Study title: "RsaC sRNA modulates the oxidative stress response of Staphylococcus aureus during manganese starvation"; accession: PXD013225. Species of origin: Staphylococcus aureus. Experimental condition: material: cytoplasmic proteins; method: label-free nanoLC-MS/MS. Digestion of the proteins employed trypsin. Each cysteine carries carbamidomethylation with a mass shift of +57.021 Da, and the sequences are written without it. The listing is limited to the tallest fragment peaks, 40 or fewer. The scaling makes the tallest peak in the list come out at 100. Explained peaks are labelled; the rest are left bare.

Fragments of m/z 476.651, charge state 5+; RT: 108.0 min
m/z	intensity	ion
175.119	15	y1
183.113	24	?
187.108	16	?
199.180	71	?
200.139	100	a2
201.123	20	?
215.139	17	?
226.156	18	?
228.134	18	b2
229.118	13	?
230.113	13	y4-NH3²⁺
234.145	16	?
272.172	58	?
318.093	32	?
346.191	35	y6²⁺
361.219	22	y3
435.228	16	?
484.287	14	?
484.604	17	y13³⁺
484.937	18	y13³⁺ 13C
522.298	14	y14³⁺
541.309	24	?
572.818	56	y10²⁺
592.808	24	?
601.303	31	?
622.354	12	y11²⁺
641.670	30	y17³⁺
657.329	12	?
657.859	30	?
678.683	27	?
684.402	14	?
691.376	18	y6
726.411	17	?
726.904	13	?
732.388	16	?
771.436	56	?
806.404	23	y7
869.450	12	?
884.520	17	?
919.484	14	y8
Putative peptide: NITQDQDIHAVPKLDSKDVSR [secure]
Chemical formula: C100H167N31O36; Theoretical neutral mass: 2378.2190 Da; Bonds covered: 11 of 20; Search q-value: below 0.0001; Protein: UPF0457 protein SAV2173 (SAV2173, Q931G8); Protein's organism: Staphylococcus aureus; Observed mass: 2378.219 Da